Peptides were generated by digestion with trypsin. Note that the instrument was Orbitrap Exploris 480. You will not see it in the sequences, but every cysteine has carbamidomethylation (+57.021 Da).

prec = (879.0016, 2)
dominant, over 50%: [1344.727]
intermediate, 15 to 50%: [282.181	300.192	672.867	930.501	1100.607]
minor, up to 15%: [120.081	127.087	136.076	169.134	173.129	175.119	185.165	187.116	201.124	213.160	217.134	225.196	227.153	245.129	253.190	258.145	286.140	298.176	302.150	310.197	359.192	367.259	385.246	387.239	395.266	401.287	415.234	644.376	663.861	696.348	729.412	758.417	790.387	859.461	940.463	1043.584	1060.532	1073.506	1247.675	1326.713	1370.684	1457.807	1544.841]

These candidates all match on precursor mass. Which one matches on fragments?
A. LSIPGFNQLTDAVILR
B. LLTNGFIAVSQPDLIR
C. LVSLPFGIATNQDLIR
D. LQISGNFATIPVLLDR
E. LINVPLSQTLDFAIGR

C, sequence LVSLPFGIATNQDLIR.

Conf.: secure
Labelled peaks:
175.119: y1
401.287: y3
644.376: y5
758.417: y6
859.461: y7
930.501: y8
1043.584: y9
1100.607: y10
1247.675: y11
1344.727: y12
672.867: y12^2
1457.807: y13
729.412: y13^2
1544.841: y14
213.160: b2
300.192: b3
1326.713: y12-18
663.861: y12-18^2
282.181: b3-18
395.266: b4-18
185.165: a2
173.129: SL-28 internal
201.124: SL internal
217.134: PF-28 internal
245.129: PF internal
298.176: SLP internal
302.150: PFG internal
415.234: LPFG internal
120.081: Imm-F